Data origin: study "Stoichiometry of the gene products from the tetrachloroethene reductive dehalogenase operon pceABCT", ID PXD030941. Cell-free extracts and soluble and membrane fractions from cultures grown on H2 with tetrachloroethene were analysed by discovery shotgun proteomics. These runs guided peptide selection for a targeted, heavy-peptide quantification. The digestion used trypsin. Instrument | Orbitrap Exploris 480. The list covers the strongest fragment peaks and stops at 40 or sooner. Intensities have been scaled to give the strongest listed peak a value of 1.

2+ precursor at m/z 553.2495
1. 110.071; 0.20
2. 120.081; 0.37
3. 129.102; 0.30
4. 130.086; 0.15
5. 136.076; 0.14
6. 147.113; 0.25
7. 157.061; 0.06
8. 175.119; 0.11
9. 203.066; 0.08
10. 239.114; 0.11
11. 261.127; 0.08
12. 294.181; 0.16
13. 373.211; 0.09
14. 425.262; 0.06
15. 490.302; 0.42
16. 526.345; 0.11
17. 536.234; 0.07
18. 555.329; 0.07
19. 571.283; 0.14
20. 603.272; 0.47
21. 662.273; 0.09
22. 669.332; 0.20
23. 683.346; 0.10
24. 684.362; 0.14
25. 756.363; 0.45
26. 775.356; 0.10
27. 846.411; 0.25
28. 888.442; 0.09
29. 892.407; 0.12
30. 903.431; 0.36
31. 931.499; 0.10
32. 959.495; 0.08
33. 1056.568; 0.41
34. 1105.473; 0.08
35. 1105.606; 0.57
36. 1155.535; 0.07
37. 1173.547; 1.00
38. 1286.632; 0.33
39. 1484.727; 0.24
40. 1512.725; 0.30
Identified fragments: {"immonium H": 110.071, "immonium F": 120.081, "y1+": 175.119, "b2+": 203.066, "y3+": 425.262, "y5+": 669.332, "y6+": 756.363, "y7+": 903.431}
Plausible peptides:
1) SDFSDEHLR | confident, 99%
Mods: none; Molecular formula: C46H68N14O18; Calculated monoisotopic mass: 1104.4836 Da; Mass error: +0.8 ppm; Explained intensity: 22%; Measured neutral mass: 1104.484 Da; Residues whose order the peaks leave open: S1-D2, D5-E6, H7-L8